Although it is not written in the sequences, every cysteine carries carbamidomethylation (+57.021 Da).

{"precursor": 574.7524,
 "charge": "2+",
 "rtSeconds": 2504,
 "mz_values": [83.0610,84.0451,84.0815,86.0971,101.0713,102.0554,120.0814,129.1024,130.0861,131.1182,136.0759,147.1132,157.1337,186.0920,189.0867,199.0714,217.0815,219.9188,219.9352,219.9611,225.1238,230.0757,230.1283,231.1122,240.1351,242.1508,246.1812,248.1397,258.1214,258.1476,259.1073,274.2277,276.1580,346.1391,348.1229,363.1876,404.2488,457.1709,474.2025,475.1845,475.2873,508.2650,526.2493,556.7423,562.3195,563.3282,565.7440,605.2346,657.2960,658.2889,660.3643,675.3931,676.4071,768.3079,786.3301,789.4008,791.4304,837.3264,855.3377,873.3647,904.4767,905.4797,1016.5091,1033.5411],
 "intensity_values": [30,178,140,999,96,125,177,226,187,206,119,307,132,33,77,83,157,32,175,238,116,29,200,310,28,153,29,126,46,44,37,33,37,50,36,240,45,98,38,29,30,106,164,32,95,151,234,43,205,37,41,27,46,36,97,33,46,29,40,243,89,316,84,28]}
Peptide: QFSEMYSEK 99%
Cleavages seen: 7 of 8
Organism: Drosophila melanogaster
Observed mass: 1147.490 Da
Ions assigned: 147.1132 is y1 | 276.1580 is y2 | 363.1876 is y3 | 526.2493 is y4 | 657.2960 is y5 | 786.3301 is y6 | 873.3647 is y7 | 129.1024 is y1-H2O | 130.0861 is y1-NH3 | 258.1476 is y2-H2O | 258.1214 is b2-H2O | 259.1073 is b2-NH3 | 346.1391 is b3-NH3 | 474.2025 is b4-H2O | 475.1845 is b4-NH3 | 605.2346 is b5-H2O | 768.3079 is b6-H2O | 855.3377 is b7-H2O | 101.0713 is a1 | 248.1397 is a2 | 565.7440 is precursor-H2O^2+ | 348.1229 is internal-SEM | 84.0451 is E-H2O immonium | 84.0815 is K-NH3 immonium | 102.0554 is E immonium | 120.0814 is F immonium | 136.0759 is Y immonium
Probably co-isolated: IQNDISASGLK/2 at m/z 573.31, with 242.1508 is b2 | 404.2488 is y4 | 475.2873 is y5 | 562.3195 is y6 | 904.4767 is y9

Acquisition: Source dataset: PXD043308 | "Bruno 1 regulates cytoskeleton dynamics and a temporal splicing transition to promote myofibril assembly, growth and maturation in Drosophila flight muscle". The origin of the sample is Drosophila melanogaster. Experimental condition: material: flight muscle. Digested with trypsin. The peptide ions were fragmented by HCD; the mass spectrometer was Q Exactive HF.